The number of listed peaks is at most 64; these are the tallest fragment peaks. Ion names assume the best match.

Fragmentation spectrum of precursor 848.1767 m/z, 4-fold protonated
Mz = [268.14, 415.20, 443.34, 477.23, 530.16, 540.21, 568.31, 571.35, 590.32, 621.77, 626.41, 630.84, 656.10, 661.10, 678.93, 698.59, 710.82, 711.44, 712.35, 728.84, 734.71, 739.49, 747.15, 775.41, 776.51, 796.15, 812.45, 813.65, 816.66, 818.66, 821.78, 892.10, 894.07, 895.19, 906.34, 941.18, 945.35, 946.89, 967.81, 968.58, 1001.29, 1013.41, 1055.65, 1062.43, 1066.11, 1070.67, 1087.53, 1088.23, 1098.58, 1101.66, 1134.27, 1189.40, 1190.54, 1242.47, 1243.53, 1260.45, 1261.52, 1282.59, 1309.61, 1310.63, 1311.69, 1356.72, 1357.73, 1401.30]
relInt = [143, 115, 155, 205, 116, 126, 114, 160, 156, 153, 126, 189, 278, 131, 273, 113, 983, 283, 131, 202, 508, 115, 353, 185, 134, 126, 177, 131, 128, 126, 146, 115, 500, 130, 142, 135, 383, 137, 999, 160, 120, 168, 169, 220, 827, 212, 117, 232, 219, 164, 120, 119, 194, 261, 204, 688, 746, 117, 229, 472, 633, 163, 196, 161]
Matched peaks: 477.23 is y5, 590.32 is y6 +L, 661.10 is y7 +A, 775.41 is y9 +GG, 1356.72 is y16, 796.15 is y18++ +PH, 894.07 is y20++ +VP, 967.81 is y21++ +F, 710.82 is y23+++ +PV, 734.71 is y24+++ +A, 1189.40 is b14, 1260.45 is b15 +A, 1357.73 is b16 +P, 540.21 is b7-H2O, 945.35 is y11 or b12
Sequences that fit:
* SSPTGGAGGSADPFAPVFVPPHPGISGGLGGALSGASR (0.90)
Calculated monoisotopic mass: 3388.6800 Da
Precursor error: -0.7 ppm
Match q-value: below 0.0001
From protein: SH3 and multiple ankyrin repeat domains protein 1 (Shank1, D3YZU1)
Protein positions: 2043-2080
Taxon: Mus musculus
Measured neutral mass: 3388.678 Da
Order taken from the database: S1-F14, V19-P20, P21-H22, P23-L29, S34-R38

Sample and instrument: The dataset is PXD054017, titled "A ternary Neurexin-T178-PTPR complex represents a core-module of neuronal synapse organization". The study's record names Mus musculus and Rattus norvegicus. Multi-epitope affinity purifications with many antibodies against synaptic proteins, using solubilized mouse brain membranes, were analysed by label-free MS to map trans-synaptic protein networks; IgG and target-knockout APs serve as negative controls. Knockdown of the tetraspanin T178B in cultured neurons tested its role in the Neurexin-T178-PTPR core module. Sample details: material: brain membrane fraction; treatment: affinity purification with anti-NRX1A; method: Orbitrap Elite, CID top10. The sample was digested using trypsin. Fragment m/z values are accurate only to about 0.5.